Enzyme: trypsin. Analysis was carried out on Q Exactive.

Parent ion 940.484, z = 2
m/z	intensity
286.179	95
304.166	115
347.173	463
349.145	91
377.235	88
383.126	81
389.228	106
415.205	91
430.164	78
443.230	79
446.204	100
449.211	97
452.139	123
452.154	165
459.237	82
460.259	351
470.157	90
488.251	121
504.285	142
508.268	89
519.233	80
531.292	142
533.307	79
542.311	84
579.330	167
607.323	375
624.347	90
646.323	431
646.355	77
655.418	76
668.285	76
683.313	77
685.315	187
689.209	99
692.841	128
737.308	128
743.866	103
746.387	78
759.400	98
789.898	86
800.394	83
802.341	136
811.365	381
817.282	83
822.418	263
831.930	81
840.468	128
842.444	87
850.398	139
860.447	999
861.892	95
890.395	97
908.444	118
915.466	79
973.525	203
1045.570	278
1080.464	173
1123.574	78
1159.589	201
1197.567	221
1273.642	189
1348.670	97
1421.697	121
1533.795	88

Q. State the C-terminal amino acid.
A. Residue: arginine (R).

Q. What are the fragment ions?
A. y2 at 304.166, y4 at 531.292, y5 at 646.323, y6 at 759.400, y7 at 860.447, y8 at 973.525, y10 at 1159.589, y11 at 1273.642, y13 at 1533.795, b3 at 347.173, b4 at 460.259, b5 at 607.323, y7-H2O at 842.444, y14-H2O^2 at 822.418, b4-NH3 at 443.230, b8-NH3 at 890.395, a5 at 579.330, internal ALT at 286.179

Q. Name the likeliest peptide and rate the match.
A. FAQLFNDALTLDNLER
Match confidence: 0.99

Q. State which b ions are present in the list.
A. b3, b4 and b5.

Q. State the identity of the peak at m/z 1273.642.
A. m/z 1273.642 = y11; the last 11 residues (NDALTLDNLER), charge 1+.

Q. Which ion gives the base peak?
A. At m/z 860.447 the ion is y7, which denotes the last 7 residues (TLDNLER), charge 1+.